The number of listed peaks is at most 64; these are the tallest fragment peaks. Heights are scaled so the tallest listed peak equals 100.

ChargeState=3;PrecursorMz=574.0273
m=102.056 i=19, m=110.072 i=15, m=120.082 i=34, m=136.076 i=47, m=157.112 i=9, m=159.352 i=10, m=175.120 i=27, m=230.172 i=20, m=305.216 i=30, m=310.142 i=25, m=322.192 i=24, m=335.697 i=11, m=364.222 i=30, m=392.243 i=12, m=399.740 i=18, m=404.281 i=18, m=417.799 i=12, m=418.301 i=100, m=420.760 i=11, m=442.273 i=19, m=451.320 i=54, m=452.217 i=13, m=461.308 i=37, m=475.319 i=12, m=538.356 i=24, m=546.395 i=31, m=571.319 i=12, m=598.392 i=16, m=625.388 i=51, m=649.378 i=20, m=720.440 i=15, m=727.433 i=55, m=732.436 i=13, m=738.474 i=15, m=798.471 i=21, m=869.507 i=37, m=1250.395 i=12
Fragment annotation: 451.320 (y(1) +K(tmtpro)); 538.356 (y(2) +S); 625.388 (y(3) +S); 738.474 (y(4) +L); 418.301 (b(1) +(tmtpro)-L); 727.433 (b(4) +PPD); 798.471 (b(5) +A); 869.507 (b(6) +A); 310.142 (int. PPD); 452.217 (int. PPDAA); 305.216 (tag ion)
Candidate: (tmtpro)-LPPDAALLSSK(tmtpro) (90%)
Error: +10.0 ppm | Share of listed intensity explained: 46% | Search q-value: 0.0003 | Neutral mass: 1719.060 Da

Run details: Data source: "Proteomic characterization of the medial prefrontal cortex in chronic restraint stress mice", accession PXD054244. Organism(s): Mus musculus. Sample conditions: material: medial prefrontal cortex. For digestion, trypsin was used. Tandem mass spectra were obtained on Orbitrap Fusion Lumos.